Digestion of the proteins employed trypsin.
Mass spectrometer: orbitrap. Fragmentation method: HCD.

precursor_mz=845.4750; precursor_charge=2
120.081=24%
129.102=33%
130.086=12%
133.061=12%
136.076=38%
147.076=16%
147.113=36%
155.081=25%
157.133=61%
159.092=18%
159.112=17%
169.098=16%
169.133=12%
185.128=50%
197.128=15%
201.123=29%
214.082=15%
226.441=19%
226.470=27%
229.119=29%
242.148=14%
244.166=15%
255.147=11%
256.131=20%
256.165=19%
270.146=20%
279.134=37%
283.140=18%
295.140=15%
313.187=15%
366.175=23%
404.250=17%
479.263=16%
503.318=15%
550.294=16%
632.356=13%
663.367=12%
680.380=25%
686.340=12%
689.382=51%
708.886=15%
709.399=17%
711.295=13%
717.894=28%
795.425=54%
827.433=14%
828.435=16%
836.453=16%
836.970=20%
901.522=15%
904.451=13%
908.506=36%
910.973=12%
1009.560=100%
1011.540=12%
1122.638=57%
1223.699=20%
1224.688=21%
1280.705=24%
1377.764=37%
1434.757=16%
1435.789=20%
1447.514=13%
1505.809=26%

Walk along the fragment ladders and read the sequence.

Taking the precursor at m/z 845.4750 with its charge of 2+, we get a neutral mass of 1688.935 Da.

The y series goes from the C-terminus, and its starting value is water plus a proton (19.018):
y1 147.113: +128.095 = K
y(n) 404.250: +257.137 = a gap consistent with E + K, or R + T
y(n) 503.318: +99.068 = V
y(n) 632.356: +129.038 = E
y(n) 795.425: +163.069 = Y
y(n) 908.506: +113.081 = L/I
y(n) 1009.560: +101.054 = T
y(n) 1122.638: +113.078 = L/I
y(n) 1223.699: +101.061 = T
y(n) 1280.705: +57.006 = G
y(n) 1377.764: +97.059 = P
y(n) 1505.809: +128.045 = a gap consistent with Q, or A + G
From the last y ion to the intact peptide (MH+): 184.13 = a gap consistent with A + L/I

For the b series, read from the N-terminus and start from a proton (1.007):
b2 185.128: +184.121 = a gap consistent with A + L/I
b3 256.165: +71.037 = A
b4 313.187: +57.022 = G

From these steps alone: <184.121>AGPGTLTLYEV<257.137>K. I and L are not distinguished.

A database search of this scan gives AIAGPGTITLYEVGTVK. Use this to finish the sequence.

- AI: calculated 184.121, observed 184.121
- GTV: calculated 257.138, observed 257.137
Total: 1688.935 Da calculated, 1688.935 Da from the precursor.

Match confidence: secure, 99%
What each peak is:
* 129.10 = y1-H2O
* 130.09 = y1-NH3
* 136.08 = Y immonium
* 147.11 = y1
* 155.08 = internal-GP
* 157.13 = a2
* 185.13 = b2
* 201.12 = internal-TV
* 229.12 = internal-EV
* 242.15 = internal-IAG
* 256.13 = internal-PGT
* 256.17 = b3
* 283.14 = internal-AGPG
* 313.19 = b4
* 404.25 = y4
* 503.32 = y5
* 550.29 = b7-H2O
* 632.36 = y6
* 680.38 = y13-H2O^2
* 689.38 = y13^2
* 708.89 = y14-H2O^2
* 717.89 = y14^2
* 795.43 = y7
* 908.51 = y8
* 1009.56 = y9
* 1122.64 = y10
* 1223.70 = y11
* 1280.71 = y12
* 1377.76 = y13
* 1505.81 = y15